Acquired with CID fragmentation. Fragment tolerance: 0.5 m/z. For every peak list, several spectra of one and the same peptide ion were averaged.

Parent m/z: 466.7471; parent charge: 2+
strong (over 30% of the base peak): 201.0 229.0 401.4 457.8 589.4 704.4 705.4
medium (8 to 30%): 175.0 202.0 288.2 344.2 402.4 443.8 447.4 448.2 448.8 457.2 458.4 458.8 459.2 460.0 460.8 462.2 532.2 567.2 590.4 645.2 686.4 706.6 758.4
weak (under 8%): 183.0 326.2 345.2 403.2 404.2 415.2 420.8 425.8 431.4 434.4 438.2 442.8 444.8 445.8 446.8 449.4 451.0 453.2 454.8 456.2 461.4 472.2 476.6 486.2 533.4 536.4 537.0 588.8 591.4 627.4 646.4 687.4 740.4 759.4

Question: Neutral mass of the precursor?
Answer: 931.480 Da, which is the difference m/z − 1.00728 multiplied by 2.

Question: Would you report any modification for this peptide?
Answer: No modification to report.

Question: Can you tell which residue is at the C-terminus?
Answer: Residue: arginine (R).

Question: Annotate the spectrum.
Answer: 175.0 = y1 | 288.2 = y2 | 401.4 = y3 | 589.4 = y5 | 704.4 = y6 | 229.0 = b2 | 344.2 = b3 | 532.2 = b5 | 645.2 = b6 | 758.4 = b7 | 686.4 = y6-18 | 326.2 = b3-18 | 627.4 = b6-18 | 740.4 = b7-18 | 201.0 = a2 | 457.8 = p-18^2 | 402.4 = y3+i | 590.4 = y5+i | 705.4 = y6+i | 759.4 = b7+i

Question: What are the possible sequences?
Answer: DLDGMILR
Match probability: 99%

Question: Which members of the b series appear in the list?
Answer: b2, b3, b5, b6 and b7.